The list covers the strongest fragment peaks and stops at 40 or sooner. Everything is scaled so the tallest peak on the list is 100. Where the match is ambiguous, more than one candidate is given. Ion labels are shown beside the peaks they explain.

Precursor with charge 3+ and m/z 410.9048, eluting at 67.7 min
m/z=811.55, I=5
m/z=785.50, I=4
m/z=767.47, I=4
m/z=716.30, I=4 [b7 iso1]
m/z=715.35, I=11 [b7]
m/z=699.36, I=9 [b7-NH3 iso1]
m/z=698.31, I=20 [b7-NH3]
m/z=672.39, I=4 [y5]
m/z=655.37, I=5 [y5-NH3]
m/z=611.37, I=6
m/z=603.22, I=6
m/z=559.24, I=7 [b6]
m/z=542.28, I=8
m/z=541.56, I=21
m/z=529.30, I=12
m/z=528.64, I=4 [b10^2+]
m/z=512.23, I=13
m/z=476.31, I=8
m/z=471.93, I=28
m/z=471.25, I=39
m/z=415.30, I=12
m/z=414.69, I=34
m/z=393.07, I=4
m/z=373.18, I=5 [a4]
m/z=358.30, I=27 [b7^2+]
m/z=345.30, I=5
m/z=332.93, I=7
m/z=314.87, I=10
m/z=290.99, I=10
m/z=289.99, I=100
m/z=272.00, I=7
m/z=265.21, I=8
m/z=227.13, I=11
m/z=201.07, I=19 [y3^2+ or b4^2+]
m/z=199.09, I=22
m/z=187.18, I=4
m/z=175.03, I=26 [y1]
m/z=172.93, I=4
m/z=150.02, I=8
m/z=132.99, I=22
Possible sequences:
1. VMLGASRDLLR (confidence 0.40)
2. RPAYARLLDR (confidence 0.05)
Another sequence also explains some of the peaks.

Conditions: Peptides were produced with trypsin as the protease. The mass spectrometer used was Orbitrap Fusion, with HCD as the fragmentation method. Fragment masses are of low resolution, good to about 0.5 m/z.